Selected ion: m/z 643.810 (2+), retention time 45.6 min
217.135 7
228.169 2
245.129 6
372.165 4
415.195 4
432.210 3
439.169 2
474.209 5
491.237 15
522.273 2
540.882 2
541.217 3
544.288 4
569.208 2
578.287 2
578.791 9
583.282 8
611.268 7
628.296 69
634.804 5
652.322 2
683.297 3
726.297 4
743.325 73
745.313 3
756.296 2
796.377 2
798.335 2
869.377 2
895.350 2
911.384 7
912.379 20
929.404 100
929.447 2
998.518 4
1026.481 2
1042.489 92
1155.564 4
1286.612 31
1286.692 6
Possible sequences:
1) MLLWDHC[+57.0215]GVR, 0.99
Molecular formula: C56H87N17O14S2
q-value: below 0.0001
Source protein: trypsin (habp2, A0A674DU05)
Protein positions: 270-279
Order not shown by the fragments: C7-R10
Matched peaks: 491.237 (y4), 628.296 (y5), 743.325 (y6), 372.165 (y6++), 929.404 (y7), 1042.489 (y8), 1155.564 (y9), 578.287 (y9++), 245.129 (b2), 544.288 (b4), 796.377 (b6), 474.209 (y4-NH3), 611.268 (y5-NH3), 726.297 (y6-NH3), 911.384 (y7-H2O), 912.379 (y7-NH3), 217.135 (a2), 634.804 (precursor-H2O++), 1286.612 (precursor), 415.195 (internal-LWD), 439.169 (internal-WDH)

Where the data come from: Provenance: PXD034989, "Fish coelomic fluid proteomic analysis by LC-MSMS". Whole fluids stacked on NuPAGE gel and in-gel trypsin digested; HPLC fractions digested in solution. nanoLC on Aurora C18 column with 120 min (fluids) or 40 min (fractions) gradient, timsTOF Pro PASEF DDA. Peptides were generated by digestion with trypsin. Analysis was carried out on timsTOF Pro.